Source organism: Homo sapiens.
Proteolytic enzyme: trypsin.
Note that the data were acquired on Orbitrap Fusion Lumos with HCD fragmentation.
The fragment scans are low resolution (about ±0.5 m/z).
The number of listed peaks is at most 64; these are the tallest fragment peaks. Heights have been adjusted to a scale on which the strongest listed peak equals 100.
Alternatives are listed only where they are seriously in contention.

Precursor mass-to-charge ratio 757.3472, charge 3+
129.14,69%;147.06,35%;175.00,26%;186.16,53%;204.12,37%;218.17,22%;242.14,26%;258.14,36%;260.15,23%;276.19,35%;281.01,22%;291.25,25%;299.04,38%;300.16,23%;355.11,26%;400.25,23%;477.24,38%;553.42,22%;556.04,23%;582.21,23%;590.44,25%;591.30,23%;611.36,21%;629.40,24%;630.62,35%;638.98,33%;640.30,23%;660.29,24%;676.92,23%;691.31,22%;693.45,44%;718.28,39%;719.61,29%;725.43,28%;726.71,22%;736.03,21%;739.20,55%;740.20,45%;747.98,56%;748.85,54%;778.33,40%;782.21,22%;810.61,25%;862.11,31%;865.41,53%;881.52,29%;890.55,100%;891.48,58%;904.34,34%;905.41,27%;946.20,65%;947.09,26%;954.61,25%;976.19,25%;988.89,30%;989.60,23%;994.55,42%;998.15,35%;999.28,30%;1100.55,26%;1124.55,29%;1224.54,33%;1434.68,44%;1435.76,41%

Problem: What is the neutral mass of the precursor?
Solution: The neutral mass is 2269.020 Da, from (m/z − 1.00728) × 3.

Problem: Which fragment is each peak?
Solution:
y1 147.06
y3 291.25
y5 477.24
y6 590.44
y7 691.31
y8 778.33
y9 865.41
y10 994.55
y12 1224.54
y14 1434.68
y14^2 718.28
y15^2 782.21
y16^2 810.61
y17^2 862.11
y18^2 890.55
y19^2 954.61
y20^2 998.15
b2 175.00
b3 276.19
b13^2 638.98
y1-18 129.14
y11-18^2 553.42
y18-18^2 881.52
y14 13C 1435.76

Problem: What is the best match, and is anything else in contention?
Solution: ACTSQGCGKPITEESSTLGEGSK
Conf.: 0.99

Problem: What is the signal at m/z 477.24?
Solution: The peak at m/z 477.24 comes from y5, that is, the last 5 residues (GEGSK), charge 1+.

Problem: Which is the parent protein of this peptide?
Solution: Neural cell adhesion molecule L1-like protein (CHL1, O00533), residues 995 to 1017.